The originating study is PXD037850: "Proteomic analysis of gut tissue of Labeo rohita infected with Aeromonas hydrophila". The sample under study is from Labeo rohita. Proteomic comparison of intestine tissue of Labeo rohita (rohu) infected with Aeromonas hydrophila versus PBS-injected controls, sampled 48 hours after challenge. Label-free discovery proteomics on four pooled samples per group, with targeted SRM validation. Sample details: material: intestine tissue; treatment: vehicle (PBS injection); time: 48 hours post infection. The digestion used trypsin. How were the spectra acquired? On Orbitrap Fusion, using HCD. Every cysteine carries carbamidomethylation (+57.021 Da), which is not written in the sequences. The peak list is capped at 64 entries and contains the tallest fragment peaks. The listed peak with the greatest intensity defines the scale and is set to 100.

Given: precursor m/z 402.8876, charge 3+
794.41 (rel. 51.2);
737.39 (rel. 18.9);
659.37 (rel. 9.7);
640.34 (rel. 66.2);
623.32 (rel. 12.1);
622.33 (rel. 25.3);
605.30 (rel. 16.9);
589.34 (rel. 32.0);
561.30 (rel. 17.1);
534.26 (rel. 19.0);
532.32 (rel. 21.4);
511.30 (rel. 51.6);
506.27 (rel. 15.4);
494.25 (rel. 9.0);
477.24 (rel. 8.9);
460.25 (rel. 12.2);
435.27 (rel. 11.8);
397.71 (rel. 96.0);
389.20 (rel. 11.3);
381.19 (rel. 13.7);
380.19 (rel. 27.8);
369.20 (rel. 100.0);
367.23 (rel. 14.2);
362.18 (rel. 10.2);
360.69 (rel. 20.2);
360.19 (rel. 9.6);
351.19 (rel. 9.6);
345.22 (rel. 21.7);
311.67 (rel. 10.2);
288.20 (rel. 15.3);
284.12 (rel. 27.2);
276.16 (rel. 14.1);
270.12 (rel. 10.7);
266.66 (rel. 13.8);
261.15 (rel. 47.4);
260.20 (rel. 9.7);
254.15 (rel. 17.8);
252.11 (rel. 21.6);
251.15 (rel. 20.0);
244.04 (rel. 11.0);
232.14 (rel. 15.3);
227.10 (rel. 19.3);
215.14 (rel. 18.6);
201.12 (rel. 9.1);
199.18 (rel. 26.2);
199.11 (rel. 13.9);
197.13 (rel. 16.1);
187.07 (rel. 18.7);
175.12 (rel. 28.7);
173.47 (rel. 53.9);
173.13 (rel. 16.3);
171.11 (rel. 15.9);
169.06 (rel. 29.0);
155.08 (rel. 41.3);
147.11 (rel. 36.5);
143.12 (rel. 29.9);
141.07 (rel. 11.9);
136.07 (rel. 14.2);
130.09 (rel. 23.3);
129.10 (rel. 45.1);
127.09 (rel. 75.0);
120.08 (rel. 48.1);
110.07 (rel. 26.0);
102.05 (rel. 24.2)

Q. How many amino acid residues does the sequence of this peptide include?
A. 11 residues long.

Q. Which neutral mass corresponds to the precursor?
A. The value is 1205.641 Da, the product of (m/z − 1.00728) and 3.

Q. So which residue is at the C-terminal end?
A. The residue is lysine (K).

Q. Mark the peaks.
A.
y1 147.11
y2 261.15
y4 511.30
y5 640.34
y6 737.39
y6++ 369.20
y7 794.41
y7++ 397.71
b2 187.07
y1-H2O 129.10
y1-NH3 130.09
y3-NH3 381.19
y5-H2O 622.33
y5-H2O++ 311.67
y6-H2O++ 360.19
y6-NH3++ 360.69
y7-NH3++ 389.20
b2-H2O 169.06
a1 102.05
internal GP-CO 127.09
internal GL-CO 143.12
internal GP 155.08
internal GL 171.11
internal PE-CO 199.11
internal PE 227.10
internal LH 251.15
internal HN 252.11
internal GPE 284.12
internal ELH-H2O 362.18
internal ELH 380.19
internal PELH 477.24
H immonium 110.07

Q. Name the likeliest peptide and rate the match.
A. EGLIGPELHNK, secure

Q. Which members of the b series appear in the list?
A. b2.

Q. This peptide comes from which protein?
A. Plectin isoform X1 (ROHU_037084, A0A498M5E1), residues 2597 to 2607; the same sequence is also encoded elsewhere (other genes: 1).

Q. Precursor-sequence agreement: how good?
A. Calc. m/z 402.8874, error +0.4 ppm.